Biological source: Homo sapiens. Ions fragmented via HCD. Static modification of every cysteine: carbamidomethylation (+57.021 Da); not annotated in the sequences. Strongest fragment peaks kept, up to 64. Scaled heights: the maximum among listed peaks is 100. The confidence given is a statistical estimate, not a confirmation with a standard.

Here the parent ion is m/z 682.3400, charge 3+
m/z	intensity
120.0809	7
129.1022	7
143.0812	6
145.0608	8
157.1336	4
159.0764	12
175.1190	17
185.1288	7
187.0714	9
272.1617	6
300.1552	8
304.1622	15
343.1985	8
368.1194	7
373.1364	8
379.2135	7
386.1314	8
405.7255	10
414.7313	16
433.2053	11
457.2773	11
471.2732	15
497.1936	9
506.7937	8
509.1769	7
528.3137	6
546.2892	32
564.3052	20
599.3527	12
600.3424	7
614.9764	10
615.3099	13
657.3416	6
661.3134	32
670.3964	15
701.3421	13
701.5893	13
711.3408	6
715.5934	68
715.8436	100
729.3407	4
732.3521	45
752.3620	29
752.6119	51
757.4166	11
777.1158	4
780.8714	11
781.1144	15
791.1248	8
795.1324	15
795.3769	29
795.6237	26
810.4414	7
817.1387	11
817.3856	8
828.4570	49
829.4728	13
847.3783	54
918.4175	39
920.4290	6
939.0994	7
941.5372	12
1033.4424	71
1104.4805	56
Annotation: 175.12 is y1+ | 304.16 is y2+ | 433.21 is y3+ | 546.29 is y4+ | 661.31 is y5+ | 732.35 is y6+ | 847.38 is y7+ | 918.42 is y8+ | 1033.44 is y9+ | 1104.48 is y10+ | 129.10 is b2++ | 457.28 is b4+ | 528.31 is b5+ | 599.35 is b6+ | 670.40 is b7+ | 757.42 is b8+ | 379.21 is b8++ | 828.46 is b9+ | 414.73 is b9++ | 941.54 is b10+ | 471.27 is b10++ | 506.79 is b11++ | 564.31 is b12++ | 657.34 is b14++ | 810.44 is b9-H2O+ | 405.73 is b9-H2O++ | 143.08 is int AA | 157.13 is int AL-CO | 159.08 is int AS | 185.13 is int AL | 187.07 is int AD | 272.16 is int SAL | 300.16 is int LAD | 343.20 is int ASAL | 373.14 is int ADAD
Assignment: KKAEAAASALADADADLEER
Probability: 90%
Modified residues: none
Formula: C84H141N25O34
Calculated mass: 2044.0073 Da
Explained intensity: 56%
Bonds covered: 17 of 19
Source protein: Charged multivesicular body protein 2a (CHMP2A, O43633)